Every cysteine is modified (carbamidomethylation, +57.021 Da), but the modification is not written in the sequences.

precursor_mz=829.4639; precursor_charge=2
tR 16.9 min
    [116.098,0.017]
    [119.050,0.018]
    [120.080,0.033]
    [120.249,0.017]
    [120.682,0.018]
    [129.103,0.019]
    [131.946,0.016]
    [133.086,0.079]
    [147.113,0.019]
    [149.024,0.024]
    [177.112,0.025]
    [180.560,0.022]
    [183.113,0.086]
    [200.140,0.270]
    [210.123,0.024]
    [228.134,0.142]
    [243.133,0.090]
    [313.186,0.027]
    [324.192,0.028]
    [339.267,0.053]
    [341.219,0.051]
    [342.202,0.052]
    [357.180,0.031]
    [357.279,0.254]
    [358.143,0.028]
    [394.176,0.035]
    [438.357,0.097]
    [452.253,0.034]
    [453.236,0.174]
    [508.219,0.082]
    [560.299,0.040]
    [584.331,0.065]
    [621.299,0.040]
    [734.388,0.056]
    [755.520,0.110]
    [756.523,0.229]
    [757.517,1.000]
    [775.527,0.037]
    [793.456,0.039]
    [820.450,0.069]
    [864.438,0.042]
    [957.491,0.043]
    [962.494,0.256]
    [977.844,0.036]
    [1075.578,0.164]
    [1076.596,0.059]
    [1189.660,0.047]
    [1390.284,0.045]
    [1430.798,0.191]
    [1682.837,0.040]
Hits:
* QVLEILDLIINSCK: 99%
Mods: only the fixed ones; Formula: C73H128N18O23S; Calculated mass: 1656.9120 Da; Mass error: +0.7 ppm; Intensity explained: 38%; Backbone bonds with an ion: 9 of 13; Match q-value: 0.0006
Peak identities:
mz,ion
129.10,y1-H2O
147.11,y1
200.14,a2
210.12,b2-H2O
228.13,b2
324.19,b3-NH3
341.22,b3
342.20,internal VLE
394.18,y3
452.25,b4-H2O
453.24,b4-NH3
508.22,y4
621.30,y5
734.39,y6
820.45,prec-H2O 2+
962.49,y8
1075.58,y9
1430.80,y12

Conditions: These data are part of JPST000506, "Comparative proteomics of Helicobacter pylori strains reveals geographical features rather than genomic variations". Recorded for this sample: organism: Helicobacter pylori. Cleavage enzyme: trypsin.